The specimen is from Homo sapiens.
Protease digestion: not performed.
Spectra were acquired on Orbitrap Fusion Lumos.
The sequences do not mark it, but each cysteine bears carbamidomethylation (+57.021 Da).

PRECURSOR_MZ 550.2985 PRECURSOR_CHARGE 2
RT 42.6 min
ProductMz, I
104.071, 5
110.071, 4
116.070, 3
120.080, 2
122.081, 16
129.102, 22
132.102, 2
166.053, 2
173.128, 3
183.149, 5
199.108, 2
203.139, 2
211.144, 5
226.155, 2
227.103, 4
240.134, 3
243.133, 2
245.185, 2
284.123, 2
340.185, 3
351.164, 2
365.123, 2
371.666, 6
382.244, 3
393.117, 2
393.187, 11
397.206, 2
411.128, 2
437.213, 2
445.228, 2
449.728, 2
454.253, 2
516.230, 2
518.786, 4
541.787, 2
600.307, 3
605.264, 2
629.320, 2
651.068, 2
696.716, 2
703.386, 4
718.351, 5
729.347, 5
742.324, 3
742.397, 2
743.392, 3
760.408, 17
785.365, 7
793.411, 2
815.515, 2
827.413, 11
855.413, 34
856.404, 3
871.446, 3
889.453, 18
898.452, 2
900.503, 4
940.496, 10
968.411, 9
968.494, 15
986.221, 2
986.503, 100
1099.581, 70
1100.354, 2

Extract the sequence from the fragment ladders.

The precursor appears at m/z 550.2985 with charge 2+; its neutral mass is 1098.582 Da.

With water plus a proton (19.018) as the starting point, the y ladder from the C-terminus reads:
y1 132.102: +113.084 = L/I
y2 245.185: +113.083 = L/I
y3 382.244: +137.059 = H
y? 703.386: +321.142 = a stretch that the mass alone does not identify
y? 760.408: +57.022 = G
y? 889.453: +129.045 = E
y? 986.503: +97.050 = P
MH+ minus the last y ion: 113.09 = L/I

With a proton (1.007) as the starting point, the b ladder from the N-terminus reads:
b2 211.144: +210.137 = a mass that would fit L/I + P
b3 340.185: +129.041 = E
b4 397.206: +57.021 = G
b? 718.351: +321.145 = a stretch that the mass alone does not identify
b? 855.413: +137.062 = H
b? 968.494: +113.081 = L/I
Step from the last b ion to MH+ less water: 113.09 = L/I

Reading, N- to C-terminus: LPEG[321.145 Da]HLL (unresolved stretches are given as masses). Mass does not tell L from I, so L stands for either.

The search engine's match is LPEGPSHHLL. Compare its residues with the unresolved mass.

PSH accounts for the 321.145 gap (calc. 321.144).
Total: 1098.582 Da calculated, 1098.582 Da from the precursor.

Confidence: 0.99
Identified fragments: 110.071: immonium H | 132.102: y1 | 183.149: a2 | 199.108: int. PE-CO | 211.144: b2 | 227.103: int. PE | 245.185: y2 | 284.123: int. PEG | 340.185: b3 | 382.244: y3 | 397.206: b4 | 445.228: y8++ | 541.787: parent-NH3++ | 605.264: int. PEGPSH | 703.386: y6 | 718.351: b7 | 742.397: y7-H2O | 760.408: y7 | 827.413: a8 | 855.413: b8 | 871.446: y8-H2O | 889.453: y8 | 940.496: a9 | 968.494: b9 | 986.503: y9 | 1099.581: parent